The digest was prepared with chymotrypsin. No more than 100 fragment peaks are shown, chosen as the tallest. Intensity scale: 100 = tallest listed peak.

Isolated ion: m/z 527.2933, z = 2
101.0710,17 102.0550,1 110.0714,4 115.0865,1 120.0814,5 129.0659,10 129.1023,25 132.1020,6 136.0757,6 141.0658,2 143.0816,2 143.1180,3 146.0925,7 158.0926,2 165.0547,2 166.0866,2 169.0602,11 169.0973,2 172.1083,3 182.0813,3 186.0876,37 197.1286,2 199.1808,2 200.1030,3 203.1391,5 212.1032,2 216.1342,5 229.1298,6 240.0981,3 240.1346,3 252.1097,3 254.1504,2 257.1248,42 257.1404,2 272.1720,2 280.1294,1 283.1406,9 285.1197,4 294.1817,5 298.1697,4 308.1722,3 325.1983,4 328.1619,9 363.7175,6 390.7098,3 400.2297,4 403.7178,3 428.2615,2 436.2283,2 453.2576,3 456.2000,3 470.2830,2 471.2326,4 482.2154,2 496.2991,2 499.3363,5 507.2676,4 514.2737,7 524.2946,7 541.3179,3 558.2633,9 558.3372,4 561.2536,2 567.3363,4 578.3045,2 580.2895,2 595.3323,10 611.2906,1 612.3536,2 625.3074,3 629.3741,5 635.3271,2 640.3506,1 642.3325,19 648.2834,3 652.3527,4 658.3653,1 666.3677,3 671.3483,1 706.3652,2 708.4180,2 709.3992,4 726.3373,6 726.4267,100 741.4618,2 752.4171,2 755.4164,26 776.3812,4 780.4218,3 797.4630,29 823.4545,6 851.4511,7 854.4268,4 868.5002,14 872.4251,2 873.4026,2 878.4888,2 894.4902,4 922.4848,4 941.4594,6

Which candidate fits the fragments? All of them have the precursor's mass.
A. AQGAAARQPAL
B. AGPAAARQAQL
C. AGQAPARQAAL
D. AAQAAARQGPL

Answer: C

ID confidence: 99%
Assigned peaks: a2 at 101.0710, internal AA-CO at 115.0865, b2 at 129.0659, y1 at 132.1020, internal AA at 143.0816, internal GQ-CO at 158.0926, internal AP at 169.0973, internal QA-CO at 172.1083, internal GQ at 186.0876, internal QA at 200.1030, y2 at 203.1391, a3 at 229.1298, b3-NH3 at 240.0981, internal APA at 240.1346, b3 at 257.1248, internal PAR at 325.1983, b4 at 328.1619, y7++ at 363.7175, b8++ at 390.7098, internal PARQ at 453.2576, internal PARQA at 524.2946, y5 at 558.3372, internal PARQAA at 595.3323, y6-NH3 at 612.3536, y6 at 629.3741, b7-NH3 at 635.3271, b7 at 652.3527, y7-NH3 at 709.3992, y7 at 726.4267, y8 at 797.4630, a9 at 823.4545, b9 at 851.4511, a10 at 894.4902, b10 at 922.4848